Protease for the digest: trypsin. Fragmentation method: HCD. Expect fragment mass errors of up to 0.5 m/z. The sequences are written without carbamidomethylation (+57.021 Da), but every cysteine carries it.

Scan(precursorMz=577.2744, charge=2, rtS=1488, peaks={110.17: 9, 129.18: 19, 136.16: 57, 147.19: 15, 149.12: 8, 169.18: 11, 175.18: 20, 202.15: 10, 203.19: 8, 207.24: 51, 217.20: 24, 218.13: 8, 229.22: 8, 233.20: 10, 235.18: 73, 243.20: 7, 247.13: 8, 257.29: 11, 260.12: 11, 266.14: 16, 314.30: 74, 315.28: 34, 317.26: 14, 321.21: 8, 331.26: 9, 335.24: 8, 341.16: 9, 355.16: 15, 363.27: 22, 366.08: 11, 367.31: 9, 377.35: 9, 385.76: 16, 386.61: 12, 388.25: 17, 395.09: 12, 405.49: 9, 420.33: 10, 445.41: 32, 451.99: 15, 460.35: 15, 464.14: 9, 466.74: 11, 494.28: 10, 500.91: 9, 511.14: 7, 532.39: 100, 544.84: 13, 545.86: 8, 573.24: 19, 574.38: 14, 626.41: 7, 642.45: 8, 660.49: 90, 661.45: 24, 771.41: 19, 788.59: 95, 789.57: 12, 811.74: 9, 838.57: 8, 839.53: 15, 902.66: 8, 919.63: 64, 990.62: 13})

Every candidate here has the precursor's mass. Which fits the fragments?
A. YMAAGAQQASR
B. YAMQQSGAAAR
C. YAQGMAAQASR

Option B, YAMQQSGAAAR. Ion types: b and y; matched: 7 for A, 14 for B and 9 for C.

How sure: 99%
Marked peaks: 532.39 is y6, 788.59 is y8, 660.49 is y7, 235.18 is b2, 919.63 is y9, 207.24 is a2, 445.41 is y5, 217.20 is b2-H2O, 661.45 is y7 13C, 175.18 is y1, 388.25 is y4, 460.35 is y9++, 317.26 is y3, 990.62 is y10, 395.09 is y8++, 789.57 is y8 13C, 494.28 is b4, 229.22 is y2-NH3, 642.45 is y7-H2O, 902.66 is y9-NH3